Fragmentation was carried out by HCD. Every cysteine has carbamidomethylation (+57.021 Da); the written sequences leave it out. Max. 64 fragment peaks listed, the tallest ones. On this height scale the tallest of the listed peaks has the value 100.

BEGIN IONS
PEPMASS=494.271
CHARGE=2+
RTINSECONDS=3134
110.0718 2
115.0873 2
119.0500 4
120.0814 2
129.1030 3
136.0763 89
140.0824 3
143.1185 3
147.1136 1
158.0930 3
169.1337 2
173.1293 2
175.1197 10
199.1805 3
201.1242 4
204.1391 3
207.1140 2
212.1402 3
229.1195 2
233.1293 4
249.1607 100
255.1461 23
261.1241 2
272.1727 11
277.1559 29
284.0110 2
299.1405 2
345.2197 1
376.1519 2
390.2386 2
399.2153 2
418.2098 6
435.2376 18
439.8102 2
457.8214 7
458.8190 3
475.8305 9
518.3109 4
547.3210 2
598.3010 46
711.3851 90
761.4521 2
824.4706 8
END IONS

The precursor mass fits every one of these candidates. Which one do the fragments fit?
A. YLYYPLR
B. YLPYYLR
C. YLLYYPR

YLLYYPR, option C.

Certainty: confident, 99%
Peaks accounted for: a(2) (249.16), y(5) (711.39), imm Y (136.08), y(4) (598.30), b(2) (277.16), y(2)-NH3 (255.15), y(3) (435.24), y(2) (272.17), y(1) (175.12), y(6) (824.47), y(3)-NH3 (418.21), int YP-CO (233.13), y(1)-NH3 (158.09), int YP (261.12), b(3) (390.24)